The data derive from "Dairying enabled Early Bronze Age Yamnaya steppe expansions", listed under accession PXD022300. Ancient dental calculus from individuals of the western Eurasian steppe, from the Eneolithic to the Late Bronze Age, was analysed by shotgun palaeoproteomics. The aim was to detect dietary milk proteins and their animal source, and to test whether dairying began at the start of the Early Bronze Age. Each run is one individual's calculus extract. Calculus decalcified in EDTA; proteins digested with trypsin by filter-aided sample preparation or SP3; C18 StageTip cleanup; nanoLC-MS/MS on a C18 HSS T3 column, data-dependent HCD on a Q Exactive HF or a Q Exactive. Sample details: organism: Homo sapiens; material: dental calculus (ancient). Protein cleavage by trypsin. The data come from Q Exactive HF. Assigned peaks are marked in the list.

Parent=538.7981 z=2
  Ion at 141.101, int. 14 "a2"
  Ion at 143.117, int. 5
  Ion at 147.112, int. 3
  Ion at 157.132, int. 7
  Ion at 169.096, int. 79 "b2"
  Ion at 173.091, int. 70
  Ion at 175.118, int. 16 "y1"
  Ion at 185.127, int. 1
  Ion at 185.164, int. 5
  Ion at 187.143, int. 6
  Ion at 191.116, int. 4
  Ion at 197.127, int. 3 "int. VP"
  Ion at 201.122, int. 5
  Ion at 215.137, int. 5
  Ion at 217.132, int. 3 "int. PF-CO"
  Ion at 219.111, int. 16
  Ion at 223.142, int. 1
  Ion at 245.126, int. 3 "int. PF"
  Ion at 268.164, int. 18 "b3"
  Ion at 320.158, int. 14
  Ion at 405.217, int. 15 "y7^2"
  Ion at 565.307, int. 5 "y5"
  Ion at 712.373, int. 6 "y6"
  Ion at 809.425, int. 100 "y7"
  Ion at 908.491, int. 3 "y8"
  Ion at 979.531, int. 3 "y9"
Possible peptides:
1. PAVPFGGIYR [0.99]
Modified residues: none | Share of listed intensity explained: 65% | Bonds covered: 6 of 9